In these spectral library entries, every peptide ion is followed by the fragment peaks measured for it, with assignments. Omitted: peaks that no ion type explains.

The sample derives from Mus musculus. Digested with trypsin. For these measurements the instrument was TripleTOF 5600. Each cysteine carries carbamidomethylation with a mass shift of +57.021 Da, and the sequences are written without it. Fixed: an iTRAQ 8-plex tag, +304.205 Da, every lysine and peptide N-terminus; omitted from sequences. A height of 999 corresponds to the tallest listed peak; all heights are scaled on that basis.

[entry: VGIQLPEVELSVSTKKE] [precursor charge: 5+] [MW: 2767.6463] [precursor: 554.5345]
#	ProductMz	abundance	assignment
1	305.209	336	tag ion
2	326.171	214	internal PEV
3	376.280	77	a1
4	404.280	530	b1
5	461.299	999	b2
6	546.383	214	a3
7	548.352	78	y4-H2O^2
8	574.384	407	b3
9	580.364	71	y2
10	693.924	93	y7^2
11	702.443	644	b4
12	732.416	79	y14^3
13	787.536	62	a5
14	815.519	349	b5
15	1041.634	226	b7
16	1113.692	58	y4
17	1200.733	209	y5
18	1299.808	58	y6
19	1499.925	90	y8
How sure: 0.99

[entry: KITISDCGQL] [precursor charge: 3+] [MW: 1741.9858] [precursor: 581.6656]
#	ProductMz	abundance	assignment
1	101.070	60	imm Q
2	132.102	298	y1
3	133.042	413	imm C(cam)
4	242.149	206	y2-H2O
5	243.134	494	y2-NH3
6	300.158	170	y3-NH3
7	305.210	311	tag ion
8	346.118	91	internal CGQ
9	363.096	108	internal SDC
10	369.258	999	b1^2
11	709.513	106	a1
12	737.516	140	b1
13	822.595	203	a2
14	850.594	85	b2
15	923.645	124	a3
16	933.630	704	b3-H2O
17	951.633	676	b3
18	1036.729	146	a4
19	1046.715	139	b4-H2O
20	1064.723	303	b4
21	1133.749	98	b5-H2O
22	1151.754	165	b5
23	1248.770	118	b6-H2O
24	1266.782	621	b6
25	1398.817	202	a7
26	1426.816	136	b7
27	1483.825	118	b8
28	1611.886	86	b9
How sure: 0.99

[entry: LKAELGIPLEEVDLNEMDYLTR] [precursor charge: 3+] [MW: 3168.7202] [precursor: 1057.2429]
#	ProductMz	abundance	assignment
1	418.291	159	b1
2	425.804	159	b2^2
3	525.846	239	b4^2
4	552.313	999	y4
5	610.903	521	b6^2
6	667.433	319	b7^2
7	798.371	319	y6
8	850.593	260	b2
9	927.420	239	y7
10	1041.460	579	y8
11	1154.557	638	y9
12	1251.550	159	y10-H2O
13	1269.598	478	y10
14	1333.866	480	b7
15	1368.647	260	y11
16	1497.670	159	y12
How sure: 0.99

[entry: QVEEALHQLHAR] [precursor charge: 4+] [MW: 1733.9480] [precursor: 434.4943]
#	ProductMz	abundance	assignment
1	110.071	999	imm H
2	175.119	303	y1
3	246.155	125	y2
4	322.187	62	internal ALH
5	366.186	138	y3-NH3
6	379.213	131	internal LHQ
7	383.211	125	y3
8	405.270	131	a1
9	479.278	76	y4-NH3
10	496.306	282	y4
11	504.345	77	a2
12	532.342	117	b2
13	593.308	66	y10-H2O^2
14	607.330	188	y5-NH3
15	624.359	472	y5
16	761.420	345	y6
17	874.517	76	y7
18	1203.629	95	y10
How sure: 0.99